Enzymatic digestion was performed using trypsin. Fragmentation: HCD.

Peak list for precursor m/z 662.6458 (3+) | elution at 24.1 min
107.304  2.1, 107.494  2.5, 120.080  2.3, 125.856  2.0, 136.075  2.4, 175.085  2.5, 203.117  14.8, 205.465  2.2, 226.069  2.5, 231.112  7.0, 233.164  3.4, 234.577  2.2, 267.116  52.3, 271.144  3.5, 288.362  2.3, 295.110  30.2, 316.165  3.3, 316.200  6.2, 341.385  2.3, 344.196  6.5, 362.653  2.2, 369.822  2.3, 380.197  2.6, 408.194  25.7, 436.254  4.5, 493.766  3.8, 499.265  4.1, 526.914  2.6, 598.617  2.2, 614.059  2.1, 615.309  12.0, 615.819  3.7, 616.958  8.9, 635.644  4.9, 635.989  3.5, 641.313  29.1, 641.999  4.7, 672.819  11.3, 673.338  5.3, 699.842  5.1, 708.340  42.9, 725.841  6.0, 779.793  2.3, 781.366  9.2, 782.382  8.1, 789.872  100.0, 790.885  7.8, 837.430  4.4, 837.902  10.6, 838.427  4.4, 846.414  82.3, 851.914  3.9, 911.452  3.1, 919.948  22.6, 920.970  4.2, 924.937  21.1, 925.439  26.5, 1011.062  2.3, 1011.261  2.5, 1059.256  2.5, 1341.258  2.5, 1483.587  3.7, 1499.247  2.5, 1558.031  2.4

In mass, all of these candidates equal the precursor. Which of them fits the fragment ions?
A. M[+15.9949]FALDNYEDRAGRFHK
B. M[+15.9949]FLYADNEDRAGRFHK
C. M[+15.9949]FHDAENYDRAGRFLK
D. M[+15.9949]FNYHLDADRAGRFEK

Chosen: B (M[+15.9949]FLYADNEDRAGRFHK).

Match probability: 99%
Fragment annotation:
* 789.872 = y13^2
* 846.414 = y14^2
* 267.116 = a2
* 708.340 = y12^2
* 295.110 = b2
* 641.313 = prec-CH4SO^3
* 408.194 = b3
* 919.948 = y15^2
* 615.309 = y10^2
* 672.819 = y11^2
* 837.902 = y14-NH3^2
* 781.366 = y13-NH3^2
* 231.112 = b2-CH4SO
* 344.196 = b3-CH4SO
* 436.254 = y7^2
* 493.766 = y8^2
* 526.914 = y13^3
* 380.197 = a3
* 136.075 = imm Y
* 120.080 = imm F